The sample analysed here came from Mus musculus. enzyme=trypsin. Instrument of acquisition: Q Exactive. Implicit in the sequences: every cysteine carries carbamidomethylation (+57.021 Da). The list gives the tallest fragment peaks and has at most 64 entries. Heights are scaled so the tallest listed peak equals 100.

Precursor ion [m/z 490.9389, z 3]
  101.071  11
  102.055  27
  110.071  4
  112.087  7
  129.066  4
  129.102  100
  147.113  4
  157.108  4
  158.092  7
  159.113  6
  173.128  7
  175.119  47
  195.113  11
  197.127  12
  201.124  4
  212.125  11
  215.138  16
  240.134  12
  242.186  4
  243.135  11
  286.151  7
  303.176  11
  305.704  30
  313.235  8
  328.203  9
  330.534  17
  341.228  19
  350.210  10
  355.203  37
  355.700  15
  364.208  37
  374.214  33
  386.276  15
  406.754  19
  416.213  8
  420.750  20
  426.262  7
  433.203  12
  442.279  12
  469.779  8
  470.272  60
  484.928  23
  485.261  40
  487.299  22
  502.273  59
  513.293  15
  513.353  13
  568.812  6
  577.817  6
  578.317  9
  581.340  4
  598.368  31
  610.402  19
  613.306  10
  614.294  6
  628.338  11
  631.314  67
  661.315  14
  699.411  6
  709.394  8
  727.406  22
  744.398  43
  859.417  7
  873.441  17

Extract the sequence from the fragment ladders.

From precursor m/z 490.9389 and charge 3+, the neutral mass comes to 1469.795 Da.

Reading from the C-terminal end, the y series starts at water plus a proton (19.018):
y1 175.119: +156.101 = R
y2 303.176: +128.057 = Q
y3 374.214: +71.038 = A
y4 502.273: +128.059 = Q
y5 631.314: +129.041 = E
y6 744.398: +113.084 = L/I
y7 873.441: +129.043 = E
Step from the final y ion to the whole peptide (MH+): 597.36 = a gap (residues unknown)

The b-ion series, read from the N-terminus, with a start of 1.007 (one proton):
b 341.228: +340.221 = a gap (residues unknown)
b 470.272: +129.044 = E
b 598.368: +128.096 = K
b 727.406: +129.038 = E

That gives [340.221 Da]EKELEQAQR; these steps do not settle the rest. Any L could be I.

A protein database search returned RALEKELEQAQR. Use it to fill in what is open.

Gap 340.221 -> RAL (340.222)
Total: 1469.795 Da calculated, 1469.795 Da from the precursor.

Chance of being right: 99%
Annotated peaks: {"Imm-Q": 101.07, "Imm-E": 102.06, "Imm-R-NH3": 112.09, "y1-H2O": 157.11, "y1-NH3": 158.09, "y1": 175.12, "internal LE-CO": 215.14, "internal LE": 243.14, "y2-NH3": 286.15, "y2": 303.18, "a3": 313.24, "b3": 341.23, "b6-H2O²⁺": 355.20, "b6²⁺": 364.21, "y3": 374.21, "b7²⁺": 420.75, "a4": 442.28, "b4": 470.27, "precursor-NH3³⁺": 485.26, "y4": 502.27, "b5-NH3": 581.34, "b5": 598.37, "y5-H2O": 613.31, "y5": 631.31, "a6": 699.41, "b6-H2O": 709.39, "b6": 727.41, "y6": 744.40, "y7": 873.44}